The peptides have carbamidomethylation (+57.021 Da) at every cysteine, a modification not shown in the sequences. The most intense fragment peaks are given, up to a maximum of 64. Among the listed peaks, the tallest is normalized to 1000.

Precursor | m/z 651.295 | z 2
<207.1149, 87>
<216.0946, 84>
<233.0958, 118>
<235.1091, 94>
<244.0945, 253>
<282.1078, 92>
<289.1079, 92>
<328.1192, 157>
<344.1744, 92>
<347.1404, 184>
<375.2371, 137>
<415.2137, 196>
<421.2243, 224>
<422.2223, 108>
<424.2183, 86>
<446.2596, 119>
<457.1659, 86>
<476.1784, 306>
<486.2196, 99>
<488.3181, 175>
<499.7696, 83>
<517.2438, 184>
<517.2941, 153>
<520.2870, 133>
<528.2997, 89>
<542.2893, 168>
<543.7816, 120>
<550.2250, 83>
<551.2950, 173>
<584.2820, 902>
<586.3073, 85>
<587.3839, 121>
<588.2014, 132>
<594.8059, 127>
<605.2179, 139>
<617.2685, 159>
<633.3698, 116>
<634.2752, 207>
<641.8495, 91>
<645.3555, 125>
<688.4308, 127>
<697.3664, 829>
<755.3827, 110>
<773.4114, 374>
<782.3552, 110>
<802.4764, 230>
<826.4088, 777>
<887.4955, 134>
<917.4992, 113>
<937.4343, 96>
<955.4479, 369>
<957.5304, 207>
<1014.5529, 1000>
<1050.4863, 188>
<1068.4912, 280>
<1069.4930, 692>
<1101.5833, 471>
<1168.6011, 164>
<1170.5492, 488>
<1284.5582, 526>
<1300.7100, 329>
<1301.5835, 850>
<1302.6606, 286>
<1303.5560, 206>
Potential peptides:
- MTNEELYM[+15.9949]VR, almost certain, 99%
Theoretical neutral mass: 1300.5792 Da | Explained intensity: 43% | Cleavages seen: 7 of 9 | Protein match: Ferredoxin (Amuc_1611, B2ULY7) | Observed mass: 1300.575 Da | Order not shown by the fragments: M8-R10
Identified fragments: b2 233.10 | b3 347.14 | y3 421.22 | b4 476.18 | int NEEL 486.22 | y4-CH4SO 520.29 | y4 584.28 | b5-NH3 588.20 | b5 605.22 | y5-CH4SO 633.37 | y5 697.37 | y6 826.41 | y7-H2O 937.43 | y7 955.45 | y8 1069.49 | y9 1170.55 | prec 1301.58
Probably co-isolated: ITEALQQAGLEK (2+, m/z 650.86): b4 415.21 | y4 446.26 | y5 517.29 | b5 528.30 | y6 645.36 | y7 773.41 | y9 957.53

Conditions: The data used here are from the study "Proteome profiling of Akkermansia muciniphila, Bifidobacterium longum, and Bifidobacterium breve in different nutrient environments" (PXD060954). The sample material stems from Akkermansia muciniphila ATCC BAA-835. The sample: strain: ATCC BAA-835; treatment: monoculture; medium: BHI base medium; material: cell pellet; time: 24 h. Digestion: trypsin. Instrument = timsTOF Pro.